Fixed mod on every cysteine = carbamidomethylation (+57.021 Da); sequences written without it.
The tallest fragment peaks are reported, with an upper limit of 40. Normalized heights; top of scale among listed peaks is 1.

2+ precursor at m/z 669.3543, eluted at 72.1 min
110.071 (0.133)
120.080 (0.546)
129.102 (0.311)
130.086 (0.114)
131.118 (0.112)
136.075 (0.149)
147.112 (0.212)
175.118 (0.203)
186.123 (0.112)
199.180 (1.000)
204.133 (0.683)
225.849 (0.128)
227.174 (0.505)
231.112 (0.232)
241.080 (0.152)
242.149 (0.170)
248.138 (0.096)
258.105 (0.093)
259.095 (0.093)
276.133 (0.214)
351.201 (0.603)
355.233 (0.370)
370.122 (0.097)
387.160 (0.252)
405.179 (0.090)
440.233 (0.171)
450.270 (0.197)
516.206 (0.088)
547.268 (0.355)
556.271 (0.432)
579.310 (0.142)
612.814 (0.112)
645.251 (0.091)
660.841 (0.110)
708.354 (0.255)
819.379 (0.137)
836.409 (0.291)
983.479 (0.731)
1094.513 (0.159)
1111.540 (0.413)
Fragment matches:
* 147.112 = y1+ +K
* 204.133 = y2+ +G
* 351.201 = y3+ +F
* 450.270 = y4+ +V
* 579.310 = y5+ +E
* 708.354 = y6+ +E
* 836.409 = y7+ +Q
* 983.479 = y8+ +F
* 1111.540 = y9+ +Q
* 556.271 = y9++
* 612.814 = y10++ +L
* 227.174 = b2+ +LL
* 355.233 = b3+ +Q
* 129.102 = y1-H2O+
* 130.086 = y1-NH3+
* 186.123 = y2-H2O+
* 819.379 = y7-NH3+
* 1094.513 = y9-NH3+
* 547.268 = y9-H2O++
* 199.180 = a2+
* 660.841 = p-NH3++
* 242.149 = LQ internal
* 248.138 = QF-CO internal
* 258.105 = QE internal
* 276.133 = QF internal
* 405.179 = FQE internal
* 120.080 = imm. F
Likeliest peptide: LLQFQEEVFGK
Probability correct: 0.99
Mods: none
Molecular formula: C63H96N14O18
Calculated mass: 1336.7027 Da
Explained intensity: 82%
Bonds covered: 10 of 10
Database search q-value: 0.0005
Species: Homo sapiens
Precursor neutral mass: 1336.694 Da
Termini: one end was not made by the enzyme

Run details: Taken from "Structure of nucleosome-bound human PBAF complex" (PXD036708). Sample species: Homo sapiens. Proteolytic enzyme: trypsin. Acquisition: HCD on Q Exactive.